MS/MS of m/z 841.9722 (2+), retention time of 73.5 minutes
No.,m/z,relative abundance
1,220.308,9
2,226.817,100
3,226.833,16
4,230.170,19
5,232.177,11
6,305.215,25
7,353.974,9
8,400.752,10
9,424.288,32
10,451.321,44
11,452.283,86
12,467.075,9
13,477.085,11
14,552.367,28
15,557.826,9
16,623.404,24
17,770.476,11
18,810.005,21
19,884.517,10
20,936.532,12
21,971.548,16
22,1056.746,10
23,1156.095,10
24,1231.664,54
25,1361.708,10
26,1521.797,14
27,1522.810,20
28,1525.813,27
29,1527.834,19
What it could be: {"[TMTpro]-FPYSNFATK[TMTpro]": "secure, 99%"}
Mods: a TMTpro tag on the N-terminus and a TMTpro tag on K9; Molecular formula: C68[13C]14H121N13[15N]4O20; Theoretical neutral mass: 1681.9325 Da; From protein: Competence protein ComL (comL, Q6MRG1); Position in protein: 60-68; Taxon: Bdellovibrio bacteriovorus; Neutral mass: 1681.930 Da
Assignments: intact tag 305.215, a1+ 424.288, y1+ 451.321, b1+ 452.283, y2+ 552.367, y3+ 623.404, y4+ 770.476, y5+ 884.517, y6+ 971.548, y8+ 1231.664

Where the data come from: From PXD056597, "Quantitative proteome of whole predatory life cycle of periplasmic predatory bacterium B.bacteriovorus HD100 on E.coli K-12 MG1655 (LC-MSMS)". Organism: Bdellovibrio bacteriovorus HD100. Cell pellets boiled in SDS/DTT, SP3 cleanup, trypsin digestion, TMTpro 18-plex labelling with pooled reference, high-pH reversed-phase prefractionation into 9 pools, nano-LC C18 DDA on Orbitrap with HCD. Digestion of the proteins employed trypsin. What were the spectra measured on? Orbitrap Fusion Lumos.